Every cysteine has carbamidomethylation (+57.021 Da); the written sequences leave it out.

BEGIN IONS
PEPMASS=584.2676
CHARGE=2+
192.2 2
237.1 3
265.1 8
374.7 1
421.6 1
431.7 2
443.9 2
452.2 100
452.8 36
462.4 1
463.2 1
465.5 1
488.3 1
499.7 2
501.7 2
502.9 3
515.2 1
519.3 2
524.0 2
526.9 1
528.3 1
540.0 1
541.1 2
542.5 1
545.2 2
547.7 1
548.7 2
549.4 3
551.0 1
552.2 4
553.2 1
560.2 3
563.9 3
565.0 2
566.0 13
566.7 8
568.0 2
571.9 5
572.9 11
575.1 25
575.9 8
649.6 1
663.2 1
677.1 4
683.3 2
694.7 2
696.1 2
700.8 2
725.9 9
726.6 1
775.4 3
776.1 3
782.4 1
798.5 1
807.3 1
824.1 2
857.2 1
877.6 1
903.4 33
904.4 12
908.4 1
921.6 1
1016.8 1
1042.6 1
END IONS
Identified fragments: y5 at 519.3, y7 +SA at 677.1, y9 +PE at 903.4, y9++ at 452.2, y10++ +T at 502.9, b2 +YT at 265.1, b5-H2O at 560.2, a2 at 237.1, p-H2O++ at 575.1, y9 13C at 904.4
Best candidate: YTPESAGDATR (confident, 98%)
Modified residues: none
Molecular formula: C48H74N14O20
Monoisotopic mass: 1166.5204 Da
Precursor error: +0.2 ppm
Bonds covered: 4 of 10
Taxon: Ceratopteris richardii
Neutral mass: 1166.521 Da
Order not fixed by the main ion series: P3-E4, S5-A6, G7-R11

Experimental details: The sample originates from Ceratopteris richardii. Recorded for this sample: run type: fraction series; material: frond extract; extract: native extract, size exclusion chromatography. enzyme=trypsin. The instrument in this experiment was Orbitrap Fusion. The fragment scans are low resolution (about ±0.5 m/z).